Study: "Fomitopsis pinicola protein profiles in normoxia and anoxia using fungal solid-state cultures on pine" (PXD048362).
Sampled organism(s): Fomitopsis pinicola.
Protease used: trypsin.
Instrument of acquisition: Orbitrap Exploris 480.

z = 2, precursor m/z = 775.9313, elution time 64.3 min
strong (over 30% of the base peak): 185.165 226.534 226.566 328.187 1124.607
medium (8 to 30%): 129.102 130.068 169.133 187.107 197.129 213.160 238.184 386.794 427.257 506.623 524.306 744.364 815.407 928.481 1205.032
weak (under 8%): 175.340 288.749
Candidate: VLDVPVLATEQNPR
Match probability: 99%
Close rivals: nothing close
Mods: none | Elemental formula: C68H115N19O22 | Calculated monoisotopic mass: 1549.8464 Da | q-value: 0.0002 | Source protein: Isochorismatase-like domain-containing protein (FOMPIDRAFT_1047103, S8EIG1) | Stretches of unproven order: V1-L2, T9-R14
What each peak is: 169.133: int. VP-CO, 185.165: a2, 197.129: int. VP, 213.160: b2, 328.187: b3, 427.257: b4, 524.306: b5, 744.364: y6, 815.407: y7, 928.481: y8, 1124.607: y10